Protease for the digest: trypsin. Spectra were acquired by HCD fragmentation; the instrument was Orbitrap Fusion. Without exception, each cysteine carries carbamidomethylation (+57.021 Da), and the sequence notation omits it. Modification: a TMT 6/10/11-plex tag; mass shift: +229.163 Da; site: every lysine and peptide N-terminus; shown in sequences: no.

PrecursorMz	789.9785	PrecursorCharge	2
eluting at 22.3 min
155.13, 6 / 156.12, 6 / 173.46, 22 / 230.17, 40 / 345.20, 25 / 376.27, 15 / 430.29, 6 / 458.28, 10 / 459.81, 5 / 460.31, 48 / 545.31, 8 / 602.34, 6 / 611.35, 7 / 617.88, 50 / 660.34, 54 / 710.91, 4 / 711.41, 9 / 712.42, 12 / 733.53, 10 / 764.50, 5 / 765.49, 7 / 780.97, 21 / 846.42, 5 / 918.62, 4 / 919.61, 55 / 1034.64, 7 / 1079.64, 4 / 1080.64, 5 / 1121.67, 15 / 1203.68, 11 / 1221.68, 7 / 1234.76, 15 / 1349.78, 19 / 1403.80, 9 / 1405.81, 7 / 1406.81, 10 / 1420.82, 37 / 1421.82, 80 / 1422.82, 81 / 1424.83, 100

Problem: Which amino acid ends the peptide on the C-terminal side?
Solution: Residue: lysine (K).

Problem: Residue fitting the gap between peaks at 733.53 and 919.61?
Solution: The spacing of 186.08 matches tryptophan (W), whose residue mass is 186.08.

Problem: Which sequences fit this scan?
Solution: DLSDWKK
How sure: high, 99%
Other candidates: -

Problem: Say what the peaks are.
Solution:
230.17	whole tag
345.20	b1
376.27	y1
430.29	a2
458.28	b2
545.31	b3
602.34	b6 2+
617.88	y6 2+
660.34	b4
733.53	y2
780.97	precursor-H2O 2+
846.42	b5
919.61	y3
1034.64	y4
1121.67	y5
1203.68	b6
1234.76	y6